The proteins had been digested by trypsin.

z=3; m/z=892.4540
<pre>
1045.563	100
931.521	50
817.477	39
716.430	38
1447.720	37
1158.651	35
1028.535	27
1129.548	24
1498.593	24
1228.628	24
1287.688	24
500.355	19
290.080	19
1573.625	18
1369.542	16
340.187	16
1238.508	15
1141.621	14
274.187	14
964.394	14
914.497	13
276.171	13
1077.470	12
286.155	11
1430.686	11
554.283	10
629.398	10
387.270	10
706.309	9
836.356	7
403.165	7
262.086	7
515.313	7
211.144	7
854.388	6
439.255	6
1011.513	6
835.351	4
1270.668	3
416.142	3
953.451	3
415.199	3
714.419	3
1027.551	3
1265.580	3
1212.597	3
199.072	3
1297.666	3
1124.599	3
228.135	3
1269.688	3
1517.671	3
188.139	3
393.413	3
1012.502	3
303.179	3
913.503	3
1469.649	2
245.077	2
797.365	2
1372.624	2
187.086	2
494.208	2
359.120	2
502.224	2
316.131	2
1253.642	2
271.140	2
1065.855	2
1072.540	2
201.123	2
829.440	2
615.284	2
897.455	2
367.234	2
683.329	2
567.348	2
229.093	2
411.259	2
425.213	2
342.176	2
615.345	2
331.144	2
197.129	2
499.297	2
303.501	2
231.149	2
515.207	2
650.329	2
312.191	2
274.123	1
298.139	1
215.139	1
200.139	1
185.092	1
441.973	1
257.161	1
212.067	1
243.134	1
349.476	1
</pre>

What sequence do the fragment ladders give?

Since the precursor at m/z 892.4540 has charge 3+, its neutral mass is 2674.340 Da.

The y ions, taken from the C-terminus, build up from water plus a proton (19.018):
y2 274.187: +255.169 = maybe R + V; order not shown
y3 387.270: +113.083 = L/I
y4 500.355: +113.085 = L/I
y5 629.398: +129.043 = E
y6 716.430: +87.032 = S
y7 817.477: +101.047 = T
y8 931.521: +114.044 = N
y9 1045.563: +114.042 = N
y10 1158.651: +113.088 = L/I
y11 1287.688: +129.037 = E
y12 1447.720: +160.032 = C(+57.02)
How far from the last y ion to MH+? 1227.63 = a gap of unknown composition

b ions in order from the N-terminus, measured from a proton (1.007):
b2 276.171: +275.164 = maybe F + K; order not shown
b 615.345: +339.174 = a gap of unknown composition
b 714.419: +99.074 = V
b 829.440: +115.021 = D
b 1072.540: +243.100 = maybe D + Q, or E + N, or G + W; order not shown
b 1129.548: +57.008 = G
b 1228.628: +99.080 = V

These singly charged ions give only part of the sequence: [gap 275.164][gap 339.174]VD[gap 243.100]GVC[Carbamidomethyl]ELNNTSELL[gap 255.169]. L is written for L/I.

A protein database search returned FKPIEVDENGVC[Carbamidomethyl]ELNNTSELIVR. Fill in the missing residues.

FK accounts for the 275.164 gap (calc. 275.163).
PIE accounts for the 339.174 gap (calc. 339.179).
EN accounts for the 243.100 gap (calc. 243.086).
VR accounts for the 255.169 gap (calc. 255.170).
The whole peptide comes to 2674.327 Da, against 2674.340 measured.

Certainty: 99%
Fragment annotation: y9 1045.563 | y8 931.521 | y7 817.477 | y6 716.430 | y12 1447.720 | y10 1158.651 | y9-NH3 1028.535 | b10 1129.548 | b11 1228.628 | y11 1287.688 | y4 500.355 | int. C[Carbamidomethyl]E 290.080 | int. PIE 340.187 | y10-NH3 1141.621 | y2 274.187 | y8-NH3 914.497 | b2 276.171 | y12-NH3 1430.686 | int. PIEVD 554.283 | y5 629.398 | y3 387.270 | int. C[Carbamidomethyl]EL 403.165 | int. C[Carbamidomethyl]E-CO 262.086 | int. PI 211.144 | int. PIEV 439.255 | y11-NH3 1270.668 | int. DENG 416.142 | b6 714.419 | y9-H2O 1027.551 | int. LN 228.135 | y11-H2O 1269.688 | y8-H2O 913.503 | int. DE 245.077 | int. DEN 359.120 | int. NGV 271.140 | b9 1072.540 | b7 829.440 | int. PIEVDE 683.329 | int. NN 229.093 | int. LNN 342.176 | b5 615.345 | int. IE-CO 215.139 | int. LN-CO 200.139 | y2-NH3 257.161 | int. IE 243.134
Probably co-isolated: VWEMC[Carbamidomethyl]IEEGC[Carbamidomethyl]WQR (2+, m/z 891.87): b2 286.155 | y2 303.179 | b3 415.199 | y5 706.309 | y6 835.351 | y7 964.394